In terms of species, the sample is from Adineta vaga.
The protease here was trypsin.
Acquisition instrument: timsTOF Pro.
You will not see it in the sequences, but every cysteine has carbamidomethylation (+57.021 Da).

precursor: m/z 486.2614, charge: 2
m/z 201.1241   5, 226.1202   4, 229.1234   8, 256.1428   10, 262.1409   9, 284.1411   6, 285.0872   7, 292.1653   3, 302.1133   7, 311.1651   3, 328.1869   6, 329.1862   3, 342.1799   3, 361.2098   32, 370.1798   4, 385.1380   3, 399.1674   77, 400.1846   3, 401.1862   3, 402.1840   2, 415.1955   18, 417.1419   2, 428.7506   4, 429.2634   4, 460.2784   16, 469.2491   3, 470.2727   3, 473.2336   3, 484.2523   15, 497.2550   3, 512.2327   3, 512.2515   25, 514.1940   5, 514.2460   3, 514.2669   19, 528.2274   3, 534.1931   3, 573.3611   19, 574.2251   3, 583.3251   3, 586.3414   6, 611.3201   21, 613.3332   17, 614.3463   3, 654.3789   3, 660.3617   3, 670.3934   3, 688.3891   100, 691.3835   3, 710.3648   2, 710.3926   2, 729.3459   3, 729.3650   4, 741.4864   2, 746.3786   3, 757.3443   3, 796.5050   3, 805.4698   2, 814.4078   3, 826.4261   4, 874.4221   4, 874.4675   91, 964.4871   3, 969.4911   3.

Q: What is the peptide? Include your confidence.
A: PWDIVVDK (almost certain, 99%)

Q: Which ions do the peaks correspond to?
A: a2 at 256.14, y2 at 262.14, b2 at 284.14, internal-WD at 302.11, internal-DIV at 328.19, y3 at 361.21, b3 at 399.17, internal-WDI at 415.20, y4 at 460.28, b4 at 512.25, internal-WDIV at 514.27, y5 at 573.36, a5 at 583.33, b5 at 611.32, y6 at 688.39, b6 at 710.39, y7 at 874.47

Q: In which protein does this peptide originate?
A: Eukaryotic translation initiation factor 3 subunit D (EDS130_LOCUS30472, A0A815DMH7, Adineta ricciae), residues 273 to 280; the same sequence is also encoded elsewhere (other genes: 7).

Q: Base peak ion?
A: m/z: 688.3891 | Ion: y6 | Description: the last 6 residues (DIVVDK), charge 1+

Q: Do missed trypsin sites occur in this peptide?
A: No site was missed.

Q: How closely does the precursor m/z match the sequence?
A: Theoretical m/z = 486.2635, thus error = -4.3 ppm.